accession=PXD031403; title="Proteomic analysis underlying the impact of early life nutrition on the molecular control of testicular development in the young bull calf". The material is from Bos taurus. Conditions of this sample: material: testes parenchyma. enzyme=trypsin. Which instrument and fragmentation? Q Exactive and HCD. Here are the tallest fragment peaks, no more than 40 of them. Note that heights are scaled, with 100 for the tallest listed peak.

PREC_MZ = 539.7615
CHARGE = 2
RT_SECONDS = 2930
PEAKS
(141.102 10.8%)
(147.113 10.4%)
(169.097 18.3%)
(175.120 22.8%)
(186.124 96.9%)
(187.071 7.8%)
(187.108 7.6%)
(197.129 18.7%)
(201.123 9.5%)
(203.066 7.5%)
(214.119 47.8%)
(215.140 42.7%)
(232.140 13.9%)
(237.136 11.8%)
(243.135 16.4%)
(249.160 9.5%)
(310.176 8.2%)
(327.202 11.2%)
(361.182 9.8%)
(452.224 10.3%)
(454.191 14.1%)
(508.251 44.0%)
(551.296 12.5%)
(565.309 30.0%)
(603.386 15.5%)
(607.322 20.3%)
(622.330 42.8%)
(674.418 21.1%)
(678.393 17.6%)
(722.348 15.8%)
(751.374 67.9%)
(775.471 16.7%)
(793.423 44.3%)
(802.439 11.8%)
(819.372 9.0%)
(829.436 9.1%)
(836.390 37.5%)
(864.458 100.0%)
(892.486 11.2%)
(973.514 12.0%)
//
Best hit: EINDVFEGR
Conf.: 99%
PTMs: none | Elemental formula: C46H71N13O17 | Calculated monoisotopic mass: 1077.5091 Da | Share of listed intensity explained: 26% | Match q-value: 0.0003 | Source protein: Alpha-catulin (CTNNAL1, A0AAA9S1B7) | Residues: 521-529 | Taxon: Bos taurus | Observed mass: 1077.508 Da | Order taken from the database: E1-I2
Peak identities:
175.120  y1
215.140  a2
232.140  y2
243.135  b2
361.182  y3
454.191  b4-H2O
508.251  y4
607.322  y5
722.348  y6
819.372  y7-NH3
836.390  y7
Another precursor seems to contribute: NVIEAVYNR, charge 2, m/z 539.29; its peaks: b2 214.119, b3 327.202, y3 452.224, y4 551.296, y5 622.330, y6 751.374, y7 864.458